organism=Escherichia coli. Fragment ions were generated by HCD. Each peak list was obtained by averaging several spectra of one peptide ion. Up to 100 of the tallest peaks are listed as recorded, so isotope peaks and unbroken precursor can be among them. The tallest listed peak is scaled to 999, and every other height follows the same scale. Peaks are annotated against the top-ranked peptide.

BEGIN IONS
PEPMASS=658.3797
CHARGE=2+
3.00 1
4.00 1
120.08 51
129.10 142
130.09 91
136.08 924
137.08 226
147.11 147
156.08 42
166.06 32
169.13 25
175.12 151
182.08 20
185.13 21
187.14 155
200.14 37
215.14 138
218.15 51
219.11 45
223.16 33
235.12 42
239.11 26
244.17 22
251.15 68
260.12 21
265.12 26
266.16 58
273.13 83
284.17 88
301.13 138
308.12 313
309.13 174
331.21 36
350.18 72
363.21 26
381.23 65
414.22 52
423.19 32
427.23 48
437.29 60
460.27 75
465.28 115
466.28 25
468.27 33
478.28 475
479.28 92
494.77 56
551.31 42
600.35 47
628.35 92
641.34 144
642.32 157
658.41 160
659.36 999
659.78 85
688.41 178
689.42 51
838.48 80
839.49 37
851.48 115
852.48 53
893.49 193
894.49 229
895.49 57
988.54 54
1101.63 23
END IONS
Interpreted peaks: 129.10 = y1-H2O, 130.09 = y1-NH3, 136.08 = imm Y, 137.08 = imm Y M+1, 147.11 = y1, 187.14 = a2, 215.14 = b2, 223.16 = int IH-CO, 235.12 = int PH, 251.15 = int IH, 266.16 = y2-H2O, 273.13 = int HY-CO, 284.17 = y2, 301.13 = int HY, 363.21 = y3-H2O, 381.23 = y3, 414.22 = int IHY, 437.29 = a4, 460.27 = y4-H2O, 465.28 = b4, 466.28 = b4 M+1, 468.27 = b8 2+, 478.28 = y4, 479.28 = y4 M+1, 494.77 = y8 2+, 600.35 = a5, 628.35 = b5, 688.41 = y6, 689.42 = y6 M+1, 838.48 = b7, 839.49 = b7 M+1, 851.48 = y7, 852.48 = y7 M+1, 988.54 = y8, 1101.63 = y9
Rank 1: TLIHYPLPPHK, probability 99%
Molecular formula: C64H98N16O14
Intensity explained: 56%
Backbone bonds with an ion: 8 of 10
Residues the ladder does not order: T1-L2, P6-L7